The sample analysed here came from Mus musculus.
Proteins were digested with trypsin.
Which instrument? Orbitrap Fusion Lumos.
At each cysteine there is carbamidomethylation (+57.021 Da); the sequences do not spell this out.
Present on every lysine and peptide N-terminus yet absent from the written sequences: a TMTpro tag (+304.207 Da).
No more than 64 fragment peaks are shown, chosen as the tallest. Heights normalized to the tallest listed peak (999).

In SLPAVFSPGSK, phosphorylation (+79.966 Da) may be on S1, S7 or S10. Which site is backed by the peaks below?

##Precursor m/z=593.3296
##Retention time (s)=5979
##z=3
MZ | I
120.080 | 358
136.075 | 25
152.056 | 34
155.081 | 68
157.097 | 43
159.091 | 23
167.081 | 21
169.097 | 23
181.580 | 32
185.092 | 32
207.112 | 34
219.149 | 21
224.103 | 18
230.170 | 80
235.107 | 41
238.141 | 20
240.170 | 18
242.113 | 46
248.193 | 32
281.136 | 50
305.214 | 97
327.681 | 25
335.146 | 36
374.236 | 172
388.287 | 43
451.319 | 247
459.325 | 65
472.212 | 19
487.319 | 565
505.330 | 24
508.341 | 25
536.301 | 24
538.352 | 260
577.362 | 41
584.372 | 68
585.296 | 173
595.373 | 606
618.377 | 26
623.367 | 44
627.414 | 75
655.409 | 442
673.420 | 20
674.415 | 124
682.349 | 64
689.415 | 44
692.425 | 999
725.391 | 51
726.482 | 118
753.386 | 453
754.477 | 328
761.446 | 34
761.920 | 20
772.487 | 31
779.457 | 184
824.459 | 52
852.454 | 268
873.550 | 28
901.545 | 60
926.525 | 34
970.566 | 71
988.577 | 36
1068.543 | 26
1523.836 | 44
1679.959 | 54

Modification at S1 explains b4 at 753.386, y5 at 779.457 and b5 at 852.454; modification at S7 does not. A modification at S1 accounts for y3 at 595.373, y4 at 692.425 and b4 at 753.386, whereas one at S10 does not. The peptide is S(+79.97)LPAVFSPGSK; the site is S1.

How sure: 99%
Explained peaks: imm(F) 120.080; internal PG 155.081; internal SP-CO 157.097; internal SP-H2O 167.081; internal PA 169.097; internal SP 185.092; internal FS-CO 207.112; internal SPG-H2O 224.103; internal FS 235.107; internal SPG 242.113; intact tag 305.214; y1 451.319; b1 472.212; b2-H3PO4 487.319; y2 538.352; y3-H2O 577.362; b3-H3PO4 584.372; b2 585.296; y3 595.373; b4-H3PO4 655.409; y4-H2O 674.415; b3 682.349; y4 692.425; a4 725.391; b4 753.386; b5-H3PO4 754.477; y5-H2O 761.446; y5 779.457; a5 824.459; b5 852.454; b6-H3PO4 901.545; y6 926.525; b7-H3PO4 988.577; b7-H2O 1068.543